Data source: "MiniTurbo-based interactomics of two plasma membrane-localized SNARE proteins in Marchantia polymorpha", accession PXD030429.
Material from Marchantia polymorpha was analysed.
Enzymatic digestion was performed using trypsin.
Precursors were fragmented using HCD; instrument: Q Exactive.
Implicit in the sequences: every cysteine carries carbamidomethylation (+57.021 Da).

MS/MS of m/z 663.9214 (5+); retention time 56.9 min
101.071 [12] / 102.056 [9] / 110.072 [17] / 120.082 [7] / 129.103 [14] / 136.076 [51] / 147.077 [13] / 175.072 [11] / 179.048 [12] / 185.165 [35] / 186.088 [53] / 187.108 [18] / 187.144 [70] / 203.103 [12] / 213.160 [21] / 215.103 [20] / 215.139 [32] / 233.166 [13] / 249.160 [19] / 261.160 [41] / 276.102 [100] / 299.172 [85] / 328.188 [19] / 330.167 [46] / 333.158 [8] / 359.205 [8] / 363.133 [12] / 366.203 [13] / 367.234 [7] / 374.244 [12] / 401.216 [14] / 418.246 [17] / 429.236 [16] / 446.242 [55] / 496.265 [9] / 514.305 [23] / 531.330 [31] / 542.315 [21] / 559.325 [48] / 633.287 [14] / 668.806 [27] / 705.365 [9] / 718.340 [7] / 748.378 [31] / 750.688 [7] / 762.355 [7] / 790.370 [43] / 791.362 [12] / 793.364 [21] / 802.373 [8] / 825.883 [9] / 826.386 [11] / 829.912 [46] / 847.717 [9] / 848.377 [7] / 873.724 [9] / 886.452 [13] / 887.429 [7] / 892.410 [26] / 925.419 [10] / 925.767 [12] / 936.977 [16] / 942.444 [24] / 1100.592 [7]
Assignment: TLDVLVGGSATQHGGSNAAGSVAGEHPYGEHPSR
Certainty: high, 90%
Modifications: none; Chemical formula: C139H215N45O50; Calculated monoisotopic mass: 3314.5664 Da; Intensity explained: 34%; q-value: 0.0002; Protein: RRM domain-containing protein (AXG93_4324s1470, A0A176W012); Organism: Marchantia polymorpha; Precursor neutral mass: 3314.571 Da; Residues whose order the peaks leave open: T1-L2, G7-A18, G20-S21, G24-H26, P27-E30, P32-R34
What each peak is: 359.205 y3 | 496.265 y4 | 942.444 y8 | 633.287 y11 2+ | 668.806 y12 2+ | 718.340 y13 2+ | 790.370 y15 2+ | 825.883 y16 2+ | 892.410 y28 3+ | 925.419 y29 3+ | 215.139 b2 | 330.167 b3 | 429.236 b4 | 542.315 b5 | 333.158 y6-NH3 2+ | 187.144 a2 | 328.188 int LDV | 101.071 Q immonium | 102.056 E immonium | 110.072 H immonium | 136.076 Y immonium | 826.386 y16 2+ isotope